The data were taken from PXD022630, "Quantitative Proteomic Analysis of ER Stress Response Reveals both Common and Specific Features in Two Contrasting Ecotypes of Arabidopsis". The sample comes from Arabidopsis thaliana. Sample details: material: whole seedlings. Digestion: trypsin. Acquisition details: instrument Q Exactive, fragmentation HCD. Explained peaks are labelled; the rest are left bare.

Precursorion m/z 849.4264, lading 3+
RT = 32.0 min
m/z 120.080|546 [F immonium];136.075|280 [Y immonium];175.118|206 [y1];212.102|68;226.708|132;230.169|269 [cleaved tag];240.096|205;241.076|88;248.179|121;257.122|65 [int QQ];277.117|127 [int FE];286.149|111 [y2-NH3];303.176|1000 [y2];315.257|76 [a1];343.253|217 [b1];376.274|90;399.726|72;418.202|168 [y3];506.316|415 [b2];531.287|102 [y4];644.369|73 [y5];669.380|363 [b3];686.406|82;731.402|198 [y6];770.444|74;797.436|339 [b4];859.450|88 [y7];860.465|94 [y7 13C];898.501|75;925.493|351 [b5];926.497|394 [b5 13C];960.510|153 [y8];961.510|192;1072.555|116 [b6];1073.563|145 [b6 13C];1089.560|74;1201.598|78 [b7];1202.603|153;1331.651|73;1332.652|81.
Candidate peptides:
1. [TMT6plex]-IYYQQFEEQQTQSLIDQR - 0.99
PTMs: a TMT 6/10/11-plex tag on the N-terminus; Calculated monoisotopic mass: 2545.2652 Da; Intensity explained: 79%; Neutral mass: 2545.257 Da; Order not fixed by the main ion series: E8-Q10